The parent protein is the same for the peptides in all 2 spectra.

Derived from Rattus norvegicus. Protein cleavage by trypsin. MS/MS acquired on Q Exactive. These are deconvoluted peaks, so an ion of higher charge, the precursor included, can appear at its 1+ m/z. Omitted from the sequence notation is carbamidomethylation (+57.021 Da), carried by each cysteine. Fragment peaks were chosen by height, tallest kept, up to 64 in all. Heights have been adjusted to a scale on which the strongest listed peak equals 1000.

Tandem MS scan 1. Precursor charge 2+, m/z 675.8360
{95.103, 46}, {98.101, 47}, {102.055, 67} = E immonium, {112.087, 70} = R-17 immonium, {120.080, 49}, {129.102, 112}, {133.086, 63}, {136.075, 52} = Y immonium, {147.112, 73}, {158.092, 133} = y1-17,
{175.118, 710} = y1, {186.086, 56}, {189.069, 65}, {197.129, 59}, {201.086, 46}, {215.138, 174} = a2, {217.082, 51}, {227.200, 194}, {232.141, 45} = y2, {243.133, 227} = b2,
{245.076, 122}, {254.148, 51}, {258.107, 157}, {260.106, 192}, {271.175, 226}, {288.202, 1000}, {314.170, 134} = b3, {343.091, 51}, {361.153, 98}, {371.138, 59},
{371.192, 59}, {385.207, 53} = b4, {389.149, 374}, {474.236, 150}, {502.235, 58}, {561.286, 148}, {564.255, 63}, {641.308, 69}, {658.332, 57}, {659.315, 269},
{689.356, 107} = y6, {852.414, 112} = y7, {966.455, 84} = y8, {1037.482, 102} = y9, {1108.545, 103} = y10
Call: LEAANYQDTIGR (99%)

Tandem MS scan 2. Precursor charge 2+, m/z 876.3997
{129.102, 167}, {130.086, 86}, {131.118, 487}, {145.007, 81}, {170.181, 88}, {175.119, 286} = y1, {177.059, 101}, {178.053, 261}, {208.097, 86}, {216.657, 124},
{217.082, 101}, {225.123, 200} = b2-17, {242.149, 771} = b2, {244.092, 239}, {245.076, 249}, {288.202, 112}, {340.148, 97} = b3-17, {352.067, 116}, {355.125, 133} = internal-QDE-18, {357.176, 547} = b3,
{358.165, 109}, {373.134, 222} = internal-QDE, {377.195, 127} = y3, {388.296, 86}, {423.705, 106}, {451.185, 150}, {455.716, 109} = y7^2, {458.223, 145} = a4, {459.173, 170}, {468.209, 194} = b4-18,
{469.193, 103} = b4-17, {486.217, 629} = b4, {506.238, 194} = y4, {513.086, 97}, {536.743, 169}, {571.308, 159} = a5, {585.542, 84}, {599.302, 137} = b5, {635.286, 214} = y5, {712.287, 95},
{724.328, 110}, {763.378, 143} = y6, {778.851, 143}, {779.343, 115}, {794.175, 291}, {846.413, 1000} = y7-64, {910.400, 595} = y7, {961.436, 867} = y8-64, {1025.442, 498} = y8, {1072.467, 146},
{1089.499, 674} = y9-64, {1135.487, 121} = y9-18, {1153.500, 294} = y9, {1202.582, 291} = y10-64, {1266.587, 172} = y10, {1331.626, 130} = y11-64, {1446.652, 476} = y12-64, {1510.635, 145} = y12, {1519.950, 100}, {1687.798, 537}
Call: LQDEIQN[+0.9840]M[+15.9949]KEEMAR (99%)

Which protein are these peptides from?
Vimentin (Vim, P31000).

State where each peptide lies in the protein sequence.
LEAANYQDTIGR (353-364), LQDEIQNMKEEMAR (365-378).

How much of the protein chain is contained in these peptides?
26 of the 466 residues, or 6%.